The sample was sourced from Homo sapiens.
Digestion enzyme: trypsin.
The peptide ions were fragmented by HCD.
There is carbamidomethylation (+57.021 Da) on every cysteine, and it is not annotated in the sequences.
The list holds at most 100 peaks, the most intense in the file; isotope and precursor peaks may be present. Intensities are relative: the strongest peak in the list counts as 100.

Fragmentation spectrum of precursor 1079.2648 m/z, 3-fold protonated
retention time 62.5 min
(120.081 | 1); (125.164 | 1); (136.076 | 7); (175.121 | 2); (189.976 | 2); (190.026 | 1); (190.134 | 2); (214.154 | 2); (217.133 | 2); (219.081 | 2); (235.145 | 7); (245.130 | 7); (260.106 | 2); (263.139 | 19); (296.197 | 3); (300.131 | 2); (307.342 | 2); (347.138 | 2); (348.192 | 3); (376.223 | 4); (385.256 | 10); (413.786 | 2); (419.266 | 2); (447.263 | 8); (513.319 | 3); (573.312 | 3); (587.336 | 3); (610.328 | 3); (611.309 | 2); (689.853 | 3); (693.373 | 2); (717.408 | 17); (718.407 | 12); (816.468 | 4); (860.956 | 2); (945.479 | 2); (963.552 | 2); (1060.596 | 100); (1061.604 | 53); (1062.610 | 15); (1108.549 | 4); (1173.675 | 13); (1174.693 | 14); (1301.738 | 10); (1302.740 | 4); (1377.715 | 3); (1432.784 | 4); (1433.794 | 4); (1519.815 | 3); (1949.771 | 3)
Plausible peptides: {"VYIAYSTFYIVGLILSMQIPFVGFQPIR": "99%"}
Error: +5.3 ppm; Organism: Homo sapiens; Measured neutral mass: 3234.773 Da
Matched peaks: 175.12 is y1; 385.26 is y3; 513.32 is y4; 717.41 is y6; 816.47 is y7; 963.55 is y8; 1060.60 is y9; 1173.68 is y10; 587.34 is y10(2+); 1301.74 is y11; 1432.78 is y12; 1519.82 is y13; 263.14 is b2; 376.22 is b3; 447.26 is b4; 610.33 is b5; 945.48 is b8; 1108.55 is b9; 1377.72 is b12; 245.13 is b2-H2O; 235.15 is a2; 419.27 is a4; 219.08 is int. SM; 260.11 is int. MQ; 347.14 is int. SMQ; 348.19 is int. YIA; 120.08 is immonium F; 136.08 is immonium Y; 718.41 is y6 isotope; 1061.60 is y9 isotope; 1062.61 is y9 2nd isotope; 1302.74 is y11 isotope; 1433.79 is y12 isotope